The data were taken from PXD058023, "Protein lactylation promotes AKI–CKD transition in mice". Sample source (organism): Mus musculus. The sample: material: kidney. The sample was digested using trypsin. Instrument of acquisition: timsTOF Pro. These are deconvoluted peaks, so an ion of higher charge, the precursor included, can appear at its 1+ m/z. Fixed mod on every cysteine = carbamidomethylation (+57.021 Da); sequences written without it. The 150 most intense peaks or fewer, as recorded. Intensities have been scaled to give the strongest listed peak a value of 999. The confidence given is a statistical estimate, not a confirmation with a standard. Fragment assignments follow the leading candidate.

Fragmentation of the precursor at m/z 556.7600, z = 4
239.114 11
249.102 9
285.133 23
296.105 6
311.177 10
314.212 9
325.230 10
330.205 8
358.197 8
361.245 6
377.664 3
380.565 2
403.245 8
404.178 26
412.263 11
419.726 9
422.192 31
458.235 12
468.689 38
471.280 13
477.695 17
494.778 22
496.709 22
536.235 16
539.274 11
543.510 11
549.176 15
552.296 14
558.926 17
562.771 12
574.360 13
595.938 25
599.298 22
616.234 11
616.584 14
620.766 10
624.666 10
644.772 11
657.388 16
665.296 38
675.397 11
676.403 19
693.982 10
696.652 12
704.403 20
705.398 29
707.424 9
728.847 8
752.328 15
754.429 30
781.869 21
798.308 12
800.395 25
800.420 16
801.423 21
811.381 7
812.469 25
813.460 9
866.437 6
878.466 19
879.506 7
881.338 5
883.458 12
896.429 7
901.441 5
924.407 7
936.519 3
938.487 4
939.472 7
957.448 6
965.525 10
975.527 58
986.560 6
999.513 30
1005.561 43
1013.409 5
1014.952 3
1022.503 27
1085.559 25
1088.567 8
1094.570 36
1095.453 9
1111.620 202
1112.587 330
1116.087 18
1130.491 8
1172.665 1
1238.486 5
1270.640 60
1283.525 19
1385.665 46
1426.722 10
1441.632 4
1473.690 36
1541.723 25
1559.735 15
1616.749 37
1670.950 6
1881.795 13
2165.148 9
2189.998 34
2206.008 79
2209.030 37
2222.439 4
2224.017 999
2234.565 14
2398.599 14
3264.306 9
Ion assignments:
b2: 285.133
y2: 361.245
b3-18: 404.178
b3: 422.192
b8-18^2: 468.689
b8^2: 477.695
y4: 574.360
y5-18: 657.388
b5: 665.296
y5: 675.397
b6: 752.328
y6: 812.469
y9: 1085.559
y11: 1270.640
b12: 1283.525
y12: 1385.665
y14-18: 1541.723
y14: 1559.735
y15: 1616.749
precursor: 2224.017
Likeliest peptide: HFHWGSSDGQGSEHTVNK[+86.0368]K
Certainty: 90%
Modified residues: hydroxyisobutyrylation on K18
Formula: C96H138N30O32
Monoisotopic mass: 2223.0093 Da
Error: +0.7 ppm
Matched intensity: 45%
Cleavages seen: 13 of 18
Order not shown by the fragments: H1-F2, G9-Q10, G11-S12, V16-N17, K18-K19